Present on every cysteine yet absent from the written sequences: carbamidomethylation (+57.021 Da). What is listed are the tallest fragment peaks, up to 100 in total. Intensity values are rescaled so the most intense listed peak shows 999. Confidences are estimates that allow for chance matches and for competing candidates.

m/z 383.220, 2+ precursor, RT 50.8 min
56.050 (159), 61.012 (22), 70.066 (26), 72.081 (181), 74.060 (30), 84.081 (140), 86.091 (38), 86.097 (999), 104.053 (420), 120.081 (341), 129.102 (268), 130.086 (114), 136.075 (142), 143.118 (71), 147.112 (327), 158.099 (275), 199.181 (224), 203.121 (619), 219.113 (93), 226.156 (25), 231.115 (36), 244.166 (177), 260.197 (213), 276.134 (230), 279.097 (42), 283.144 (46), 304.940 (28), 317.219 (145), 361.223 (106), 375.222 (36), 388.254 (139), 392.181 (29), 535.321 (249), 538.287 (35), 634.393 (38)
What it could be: {"MVFAGIK": "very high"}
Modified residues: none
Chemical formula: C36H60N8O8S
Share of listed intensity explained: 75%
Backbone bonds with an ion: 6 of 6
Protein match: Cytochrome c domain-containing protein (DPMN_149556, A0A9D4FHL8)
Protein's organism: Dreissena polymorpha
Neutral mass: 764.425 Da
Order not shown by the fragments: none
Fragment matches:
| m/z | ion |
|---|---|
| 147.112 | y1 |
| 260.197 | y2 |
| 317.219 | y3 |
| 388.254 | y4 |
| 535.321 | y5 |
| 634.393 | y6 |
| 231.115 | b2 |
| 129.102 | y1-H2O |
| 130.086 | y1-NH3 |
| 203.121 | a2 |
| 219.113 | int(FA) |
| 276.134 | int(FAG) |
| 72.081 | immonium V |
| 84.081 | immonium K-NH3 |
| 86.097 | immonium L/I |
| 104.053 | immonium M |
| 120.081 | immonium F |

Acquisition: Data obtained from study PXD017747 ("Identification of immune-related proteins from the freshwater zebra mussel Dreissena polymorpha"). This one is from Dreissena polymorpha. Proteins were digested with trypsin. Note that the instrument was Q Exactive HF.